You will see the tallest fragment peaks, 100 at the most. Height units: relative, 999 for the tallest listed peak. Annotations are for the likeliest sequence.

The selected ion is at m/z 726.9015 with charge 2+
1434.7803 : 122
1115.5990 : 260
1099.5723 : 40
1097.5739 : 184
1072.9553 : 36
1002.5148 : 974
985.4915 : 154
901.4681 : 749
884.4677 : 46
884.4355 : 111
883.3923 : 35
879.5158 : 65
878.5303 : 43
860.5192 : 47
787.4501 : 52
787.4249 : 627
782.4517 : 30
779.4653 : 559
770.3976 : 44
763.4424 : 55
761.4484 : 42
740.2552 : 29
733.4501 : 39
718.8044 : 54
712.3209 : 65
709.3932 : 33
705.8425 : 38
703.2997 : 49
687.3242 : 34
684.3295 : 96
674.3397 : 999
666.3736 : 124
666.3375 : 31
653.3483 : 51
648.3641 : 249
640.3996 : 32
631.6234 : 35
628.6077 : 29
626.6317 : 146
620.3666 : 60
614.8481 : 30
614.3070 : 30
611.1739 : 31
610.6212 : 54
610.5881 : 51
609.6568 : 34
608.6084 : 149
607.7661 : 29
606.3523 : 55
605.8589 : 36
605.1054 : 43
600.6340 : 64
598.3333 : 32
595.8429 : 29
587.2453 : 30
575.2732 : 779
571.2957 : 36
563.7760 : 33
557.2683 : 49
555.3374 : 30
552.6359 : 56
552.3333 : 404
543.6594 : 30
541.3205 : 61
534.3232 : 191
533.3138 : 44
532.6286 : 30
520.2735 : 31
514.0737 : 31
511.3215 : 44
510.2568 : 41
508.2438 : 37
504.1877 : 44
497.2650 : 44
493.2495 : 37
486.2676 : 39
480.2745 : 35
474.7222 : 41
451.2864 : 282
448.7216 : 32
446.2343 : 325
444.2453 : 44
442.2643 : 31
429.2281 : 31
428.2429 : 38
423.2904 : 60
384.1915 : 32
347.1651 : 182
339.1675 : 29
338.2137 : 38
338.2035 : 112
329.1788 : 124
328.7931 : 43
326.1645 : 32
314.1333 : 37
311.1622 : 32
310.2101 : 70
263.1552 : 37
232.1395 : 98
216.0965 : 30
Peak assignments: 216.0965 [int. TN], 232.1395 [y2], 310.2101 [a3], 329.1788 [int. LTN], 338.2035 [b3], 347.1651 [y3], 423.2904 [a4], 442.2643 [int. LLTN], 446.2343 [y4], 451.2864 [b4], 493.2495 [y9-NH3²⁺], 534.3232 [b5-H2O], 552.3333 [b5], 557.2683 [y5-H2O], 575.2732 [y5], 614.8481 [y11²⁺], 648.3641 [b6-H2O], 666.3736 [b6], 674.3397 [y6], 761.4484 [b7-H2O], 770.3976 [y7-NH3], 779.4653 [b7], 787.4249 [y7], 860.5192 [b8-H2O], 878.5303 [b8], 884.4355 [y8-NH3], 901.4681 [y8], 985.4915 [y9-NH3], 1002.5148 [y9], 1097.5739 [y10-H2O], 1115.5990 [y10]
ID: [Gln->pyro-Glu]-QLLLTNLVEVDGR
Confidence in the match: 0.99
Elemental formula: C64H109N17O21
Calculated mass: 1451.7984 Da
Mass error: -6.8 ppm
Cleavages seen: 10 of 12
Source protein: sn-1-specific diacylglycerol lipase ABHD11 (ABHD11, Q3SZ73)
Organism: Bos taurus
Observed mass: 1451.788 Da

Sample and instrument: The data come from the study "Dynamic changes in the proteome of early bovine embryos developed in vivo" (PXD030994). The sample was taken from Bos taurus. Conditions of this sample: strain: Holstein (donor dams); material: pooled embryos; setting: developed in vivo; time: blastocyst. The proteins had been digested by trypsin. Instrument for these spectra: timsTOF Pro.